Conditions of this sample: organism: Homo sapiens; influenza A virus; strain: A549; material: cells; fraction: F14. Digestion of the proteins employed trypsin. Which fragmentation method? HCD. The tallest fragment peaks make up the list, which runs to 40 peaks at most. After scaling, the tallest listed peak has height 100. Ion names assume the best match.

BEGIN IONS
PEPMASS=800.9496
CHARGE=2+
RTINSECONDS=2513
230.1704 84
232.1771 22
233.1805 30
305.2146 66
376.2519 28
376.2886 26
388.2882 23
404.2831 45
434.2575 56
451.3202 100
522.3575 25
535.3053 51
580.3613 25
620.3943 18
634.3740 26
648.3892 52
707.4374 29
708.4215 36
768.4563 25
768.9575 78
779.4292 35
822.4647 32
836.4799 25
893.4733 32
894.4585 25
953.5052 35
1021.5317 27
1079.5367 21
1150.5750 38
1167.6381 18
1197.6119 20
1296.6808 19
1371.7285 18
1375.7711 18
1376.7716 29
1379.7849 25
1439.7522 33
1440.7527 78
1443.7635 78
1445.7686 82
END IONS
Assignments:
451.32: y1 +K[TMTpro]
522.36: y2 +A
707.44: y4 +GQ
836.48: y5 +E
1197.61: y8 +TEM
404.28: b1 +[TMTpro]-V
634.37: b3 +TE
894.46: b5 +ME
1079.54: b7 +GQ
1150.58: b8 +A
376.29: a1
305.21: intact tag
Top hit: [TMTpro]-VTEMEGQAK[TMTpro] (probable, 90%)
Share of listed intensity explained: 29%
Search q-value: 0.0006
Protein's organism: Homo sapiens
Measured neutral mass: 1599.885 Da
Residues whose order the peaks leave open: T2-E3, G6-Q7